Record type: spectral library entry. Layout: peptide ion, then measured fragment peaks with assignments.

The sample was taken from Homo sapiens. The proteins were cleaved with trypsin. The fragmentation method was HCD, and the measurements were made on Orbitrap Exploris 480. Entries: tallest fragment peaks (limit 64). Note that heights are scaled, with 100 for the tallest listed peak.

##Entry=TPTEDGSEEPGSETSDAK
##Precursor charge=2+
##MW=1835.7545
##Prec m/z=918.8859
171.112  29 (a2)
199.108  28 (b2)
218.151  22 (y2)
228.114  16
300.159  15 (b3)
521.259  22 (y5)
544.219  15 (b5)
674.258  11
868.361  17 (y17++)
868.856  22 (y17++ iso1)
873.401  11 (y9-H2O)
891.410  100 (y9)
946.367  22 (b9)
1020.458  21 (y10)
1293.545  26 (y13)
1408.577  19 (y14)
1409.575  24 (y14 iso1)
Probability correct: 99%

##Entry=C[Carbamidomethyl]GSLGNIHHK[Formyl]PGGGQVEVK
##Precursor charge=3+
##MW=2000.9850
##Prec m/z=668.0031
190.065  16 (a2)
218.060  41 (b2)
228.095  16
228.121  10
246.181  20 (y2)
287.081  30 (b3-H2O)
288.065  9
294.157  10 (int(HK[Formyl]))
305.090  64 (b3)
352.199  9
373.153  12
375.228  14 (y3)
435.738  21 (y9++)
556.278  14
558.262  11 (b10-NH3++)
559.279  9
582.314  11 (y11++)
589.739  12
614.661  14 (y18+++)
626.302  11
635.300  9 (b12-NH3++)
645.827  13
646.665  22
650.840  25 (y12++)
662.340  12
685.318  10
698.586  9
715.365  15
756.340  12 (b15-NH3++)
764.881  21
773.421  11 (y8)
792.915  37 (y15++)
793.421  45 (y15++ iso1)
849.459  18 (y16++)
849.966  25 (y16++ iso1)
870.465  100 (y9)
879.417  15
892.975  19 (y17++)
921.485  20 (y18++)
976.451  11 (b9)
993.456  16
1026.564  23 (y10)
1027.550  15
1132.534  10 (b10)
1163.622  11 (y11)
Probability correct: 90%